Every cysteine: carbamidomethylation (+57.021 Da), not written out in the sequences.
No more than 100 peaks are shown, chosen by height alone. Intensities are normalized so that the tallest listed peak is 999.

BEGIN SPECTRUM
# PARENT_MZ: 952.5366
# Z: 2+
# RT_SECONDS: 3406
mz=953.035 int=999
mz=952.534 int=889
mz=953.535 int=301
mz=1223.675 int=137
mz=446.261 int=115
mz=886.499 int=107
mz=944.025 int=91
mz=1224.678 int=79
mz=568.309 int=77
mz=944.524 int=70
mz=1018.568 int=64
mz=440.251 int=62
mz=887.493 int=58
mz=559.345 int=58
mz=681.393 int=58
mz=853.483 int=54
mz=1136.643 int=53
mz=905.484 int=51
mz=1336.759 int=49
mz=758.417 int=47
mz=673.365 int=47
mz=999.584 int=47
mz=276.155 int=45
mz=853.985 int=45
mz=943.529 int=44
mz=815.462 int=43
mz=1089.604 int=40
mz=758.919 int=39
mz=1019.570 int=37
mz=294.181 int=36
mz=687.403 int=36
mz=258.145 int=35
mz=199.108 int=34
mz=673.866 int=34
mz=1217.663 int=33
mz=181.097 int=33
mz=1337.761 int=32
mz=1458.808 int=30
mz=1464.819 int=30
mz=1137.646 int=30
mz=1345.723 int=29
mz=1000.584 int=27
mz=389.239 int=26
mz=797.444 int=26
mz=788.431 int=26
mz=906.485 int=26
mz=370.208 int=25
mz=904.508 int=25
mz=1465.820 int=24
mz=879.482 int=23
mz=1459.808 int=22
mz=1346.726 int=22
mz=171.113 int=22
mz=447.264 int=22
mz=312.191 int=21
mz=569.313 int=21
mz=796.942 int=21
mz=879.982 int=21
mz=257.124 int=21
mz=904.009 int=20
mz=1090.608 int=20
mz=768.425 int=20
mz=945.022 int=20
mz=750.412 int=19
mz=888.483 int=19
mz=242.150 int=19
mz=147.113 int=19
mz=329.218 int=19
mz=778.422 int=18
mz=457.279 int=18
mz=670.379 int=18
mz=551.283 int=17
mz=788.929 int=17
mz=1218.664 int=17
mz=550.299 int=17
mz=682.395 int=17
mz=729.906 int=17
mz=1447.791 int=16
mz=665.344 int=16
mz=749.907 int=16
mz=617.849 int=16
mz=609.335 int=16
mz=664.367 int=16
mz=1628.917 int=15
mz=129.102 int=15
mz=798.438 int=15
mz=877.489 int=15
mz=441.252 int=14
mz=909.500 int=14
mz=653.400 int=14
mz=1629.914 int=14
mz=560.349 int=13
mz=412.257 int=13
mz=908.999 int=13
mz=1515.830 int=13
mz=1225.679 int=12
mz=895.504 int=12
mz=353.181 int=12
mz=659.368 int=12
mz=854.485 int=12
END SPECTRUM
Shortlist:
1. PTLQQISHIAQQLGLEK (prob. 0.99)
Formula: C84H142N24O26 | Theoretical neutral mass: 1903.0527 Da | Precursor mass error: +3.1 ppm | Explained intensity: 95% | Protein: POU domain, class 5, transcription factor 1 (POU5F1, Q01860) | Organism: Homo sapiens | Measured neutral mass: 1903.059 Da | Order taken from the database: none
Fragment matches:
| m/z | ion |
|---|---|
| 147.11 | y1 |
| 276.16 | y2 |
| 389.24 | y3 |
| 446.26 | y4 |
| 559.35 | y5 |
| 687.40 | y6 |
| 815.46 | y7 |
| 886.50 | y8 |
| 999.58 | y9 |
| 1136.64 | y10 |
| 1223.68 | y11 |
| 1336.76 | y12 |
| 1464.82 | y13 |
| 796.94 | y14(2+) |
| 853.48 | y15(2+) |
| 904.01 | y16(2+) |
| 199.11 | b2 |
| 312.19 | b3 |
| 440.25 | b4 |
| 568.31 | b5 |
| 681.39 | b6 |
| 768.43 | b7 |
| 905.48 | b8 |
| 1018.57 | b9 |
| 1089.60 | b10 |
| 1217.66 | b11 |
| 609.34 | b11(2+) |
| 1345.72 | b12 |
| 673.37 | b12(2+) |
| 1458.81 | b13 |
| 729.91 | b13(2+) |
| 1515.83 | b14 |
| 758.42 | b14(2+) |
| 1628.92 | b15 |
| 879.48 | b16(2+) |
| 129.10 | y1-H2O |
| 258.15 | y2-H2O |
| 670.38 | y6-NH3 |
| 797.44 | y7-H2O |
| 1447.79 | y13-NH3 |
| 788.43 | y14-NH3(2+) |
| 181.10 | b2-H2O |
| 294.18 | b3-H2O |
| 550.30 | b5-H2O |
| 551.28 | b5-NH3 |
| 664.37 | b6-NH3 |
| 750.41 | b7-H2O |
| 749.91 | b14-NH3(2+) |
| 171.11 | a2 |
| 412.26 | a4 |
| 653.40 | a6 |
| 877.49 | a8 |
| 943.53 | precursor-H2O(2+) |
| 944.03 | precursor-NH3(2+) |
| 952.53 | precursor(2+) |
| 242.15 | LQ internal |
| 257.12 | QQ internal |
| 370.21 | LQQ internal |
| 441.25 | b4 M+1 |
| 447.26 | y4 M+1 |
| 560.35 | y5 M+1 |
| 569.31 | b5 M+1 |
| 673.87 | b12(2+) M+1 |
| 682.40 | b6 M+1 |
| 758.92 | b14(2+) M+1 |
| 788.93 | y14-NH3(2+) M+1 |
| 853.99 | y15(2+) M+1 |
| 854.49 | y15(2+) M+2 |
| 879.98 | b16(2+) M+1 |
| 904.51 | y16(2+) M+1 |
| 906.49 | b8 M+1 |
| 944.52 | precursor-NH3(2+) M+1 |
| 945.02 | precursor-NH3(2+) M+2 |
| 953.04 | precursor(2+) M+1 |
| 953.54 | precursor(2+) M+2 |
| 1000.58 | y9 M+1 |
| 1019.57 | b9 M+1 |
| 1090.61 | b10 M+1 |
| 1137.65 | y10 M+1 |
| 1218.66 | b11 M+1 |
| 1224.68 | y11 M+1 |
| 1225.68 | y11 M+2 |
| 1337.76 | y12 M+1 |
| 1346.73 | b12 M+1 |
| 1459.81 | b13 M+1 |
| 1465.82 | y13 M+1 |
| 1629.91 | b15 M+1 |

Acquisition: Material from Homo sapiens was analysed. The enzyme used for digestion was trypsin. MS/MS fragmentation: HCD.